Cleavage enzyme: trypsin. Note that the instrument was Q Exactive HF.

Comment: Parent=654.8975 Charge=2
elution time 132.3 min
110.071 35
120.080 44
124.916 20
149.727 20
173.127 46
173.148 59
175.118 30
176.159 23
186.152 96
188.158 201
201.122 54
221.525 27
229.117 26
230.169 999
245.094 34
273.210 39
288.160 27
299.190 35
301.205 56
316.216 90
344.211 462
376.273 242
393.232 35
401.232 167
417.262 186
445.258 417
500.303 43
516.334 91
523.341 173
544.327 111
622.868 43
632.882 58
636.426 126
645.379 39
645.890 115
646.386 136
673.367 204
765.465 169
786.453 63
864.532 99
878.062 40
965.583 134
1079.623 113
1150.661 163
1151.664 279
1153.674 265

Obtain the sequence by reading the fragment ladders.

For precursor m/z 654.8975 and charge 2+: neutral mass 1307.780 Da.

y-ion ladder, read starting at the C-terminus, from H2O plus a proton (19.018):
y1 376.273: +357.255 = K(+229.16)
y2 523.341: +147.068 = F
y3 636.426: +113.085 = L/I
y4 765.465: +129.039 = E
y5 864.532: +99.067 = V
y6 965.583: +101.051 = T
From the final y ion to the whole peptide (MH+): 343.20 = N with the terminal +229.16

The b-ion series, read from the N-terminus, with a start of 1.007 (one proton):
b1 344.211: +343.204 = N with the terminal +229.16
b2 445.258: +101.047 = T
b3 544.327: +99.069 = V
b4 673.367: +129.040 = E
b5 786.453: +113.086 = L/I
Step from the last b ion to MH+ less water: 504.32 = a mass that would fit F + K(+229.16)

[TMT6plex]-NTVEIFK[TMT6plex] is the matched peptide, and its calculated mass is 1307.785 Da. Telling L from I takes more than these masses.

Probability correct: 0.99
Marked peaks: 230.17 whole tag, 344.21 b1, 445.26 b2, 376.27 y1, 673.37 b4, 417.26 a2, 523.34 y2, 765.47 y4, 646.39 parent-NH3^2, 965.58 y6, 636.43 y3, 645.89 parent-H2O^2, 544.33 b3, 864.53 y5, 516.33 a3, 316.22 a1, 786.45 b5, 201.12 int TV, 173.13 int TV-CO, 120.08 imm(F), 229.12 int VE